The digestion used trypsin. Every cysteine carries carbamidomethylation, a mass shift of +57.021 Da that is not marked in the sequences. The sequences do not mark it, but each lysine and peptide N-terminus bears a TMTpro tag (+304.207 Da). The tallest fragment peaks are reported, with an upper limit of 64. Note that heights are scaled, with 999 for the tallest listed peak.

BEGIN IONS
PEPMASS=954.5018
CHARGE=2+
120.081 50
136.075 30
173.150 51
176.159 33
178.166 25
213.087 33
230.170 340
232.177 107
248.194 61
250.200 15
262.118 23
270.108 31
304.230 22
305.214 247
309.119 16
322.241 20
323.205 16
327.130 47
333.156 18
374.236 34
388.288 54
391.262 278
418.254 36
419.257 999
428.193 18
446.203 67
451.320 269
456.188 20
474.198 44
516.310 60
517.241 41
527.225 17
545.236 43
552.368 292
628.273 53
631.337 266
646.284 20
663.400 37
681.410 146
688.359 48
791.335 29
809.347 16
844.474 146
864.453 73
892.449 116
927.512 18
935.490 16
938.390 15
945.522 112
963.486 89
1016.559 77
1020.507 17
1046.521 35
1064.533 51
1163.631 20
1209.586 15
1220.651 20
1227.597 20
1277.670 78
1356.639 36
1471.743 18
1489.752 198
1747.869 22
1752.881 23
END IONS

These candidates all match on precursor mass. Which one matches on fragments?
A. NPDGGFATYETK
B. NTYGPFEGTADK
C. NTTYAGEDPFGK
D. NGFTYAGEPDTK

Best fit: A

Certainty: 0.99
Peak labels: 451.320 [y1] | 552.368 [y2] | 681.410 [y3] | 844.474 [y4] | 945.522 [y5] | 1016.559 [y6] | 1163.631 [y7] | 1220.651 [y8] | 1277.670 [y9] | 1489.752 [y11] | 419.257 [b1] | 516.310 [b2] | 631.337 [b3] | 688.359 [b4] | 892.449 [b6] | 963.486 [b7] | 1064.533 [b8] | 1227.597 [b9] | 1356.639 [b10] | 663.400 [y3-H2O] | 927.512 [y5-H2O] | 1471.743 [y11-H2O] | 1046.521 [b8-H2O] | 1209.586 [b9-H2O] | 391.262 [a1] | 864.453 [a6] | 935.490 [a7] | 213.087 [internal PD] | 262.118 [internal GGF] | 270.108 [internal PDG] | 327.130 [internal PDGG] | 333.156 [internal GGFA] | 474.198 [internal PDGGF] | 545.236 [internal PDGGFA] | 120.081 [imm F] | 136.075 [imm Y] | 305.214 [cleaved tag]